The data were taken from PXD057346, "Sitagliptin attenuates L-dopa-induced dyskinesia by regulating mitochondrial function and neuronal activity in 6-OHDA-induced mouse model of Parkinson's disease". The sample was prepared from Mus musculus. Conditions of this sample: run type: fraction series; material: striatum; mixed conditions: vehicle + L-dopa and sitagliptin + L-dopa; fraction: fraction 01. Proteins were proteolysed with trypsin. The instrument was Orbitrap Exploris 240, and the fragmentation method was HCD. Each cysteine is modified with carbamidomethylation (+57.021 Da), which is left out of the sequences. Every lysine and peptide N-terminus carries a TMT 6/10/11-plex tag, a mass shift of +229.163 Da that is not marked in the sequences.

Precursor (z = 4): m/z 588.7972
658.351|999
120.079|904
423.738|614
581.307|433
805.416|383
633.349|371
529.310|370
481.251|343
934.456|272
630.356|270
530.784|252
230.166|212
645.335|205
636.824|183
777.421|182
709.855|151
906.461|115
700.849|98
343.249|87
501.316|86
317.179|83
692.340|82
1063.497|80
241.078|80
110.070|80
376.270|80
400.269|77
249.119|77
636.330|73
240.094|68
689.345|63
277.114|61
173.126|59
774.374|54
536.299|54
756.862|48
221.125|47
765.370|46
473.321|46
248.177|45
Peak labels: 376.270 = y1 +K | 536.299 = y2 +C | 633.349 = y3 +P | 317.179 = y3^2 | 423.738 = y5^2 +GR | 481.251 = y6^2 +D | 530.784 = y7^2 +V | 581.307 = y8^2 +T | 645.335 = y9^2 +Q | 709.855 = y10^2 +E | 774.374 = y11^2 +E | 343.249 = b1 +I | 400.269 = b2 +G | 529.310 = b3 +E | 658.351 = b4 +E | 805.416 = b5 +F | 934.456 = b6 +E | 1063.497 = b7 +E | 636.330 = y9-H2O^2 | 636.824 = y9-NH3^2 | 700.849 = y10-H2O^2 | 765.370 = y11-H2O^2 | 501.316 = a3 | 630.356 = a4 | 777.421 = a5 | 906.461 = a6 | 249.119 = int EF-CO | 277.114 = int EF | 120.079 = immonium F | 230.166 = tag ion
Interpretation: IGEEFEEQTVDGRPCK, probability 0.99
PTMs: only the fixed ones; Molecular formula: C95[13C]8H164N24[15N]2O34S; Monoisotopic mass: 2351.1833 Da; Share of listed intensity explained: 92%; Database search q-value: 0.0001; Protein's organism: Mus musculus; Observed mass: 2351.160 Da; Order not fixed by the main ion series: G12-R13